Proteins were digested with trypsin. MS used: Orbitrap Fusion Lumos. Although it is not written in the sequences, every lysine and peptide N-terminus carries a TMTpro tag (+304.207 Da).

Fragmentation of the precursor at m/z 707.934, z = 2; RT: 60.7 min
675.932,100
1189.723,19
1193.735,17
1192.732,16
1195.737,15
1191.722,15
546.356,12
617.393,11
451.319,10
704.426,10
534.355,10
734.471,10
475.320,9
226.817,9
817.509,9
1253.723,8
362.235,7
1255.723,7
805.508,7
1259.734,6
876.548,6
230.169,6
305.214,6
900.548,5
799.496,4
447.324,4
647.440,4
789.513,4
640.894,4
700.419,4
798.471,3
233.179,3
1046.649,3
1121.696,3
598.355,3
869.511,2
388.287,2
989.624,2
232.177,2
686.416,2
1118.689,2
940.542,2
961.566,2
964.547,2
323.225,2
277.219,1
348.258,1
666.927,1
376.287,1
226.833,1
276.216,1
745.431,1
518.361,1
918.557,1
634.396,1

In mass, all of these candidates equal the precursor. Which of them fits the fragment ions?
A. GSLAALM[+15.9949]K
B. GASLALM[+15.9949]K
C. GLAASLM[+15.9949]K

Option C, GLAASLM[+15.9949]K.

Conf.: 0.99
Ion assignments: 451.319 (y1), 598.355 (y2), 798.471 (y4), 869.511 (y5), 940.542 (y6), 362.235 (b1), 475.320 (b2), 546.356 (b3), 617.393 (b4), 704.426 (b5), 817.509 (b6), 964.547 (b7), 534.355 (y2-CH4SO), 647.440 (y3-CH4SO), 734.471 (y4-CH4SO), 805.508 (y5-CH4SO), 876.548 (y6-CH4SO), 989.624 (y7-CH4SO), 686.416 (b5-H2O), 799.496 (b6-H2O), 900.548 (b7-CH4SO), 447.324 (a2), 518.361 (a3), 789.513 (a6), 675.932 (precursor-CH4SO 2+), 305.214 (intact tag)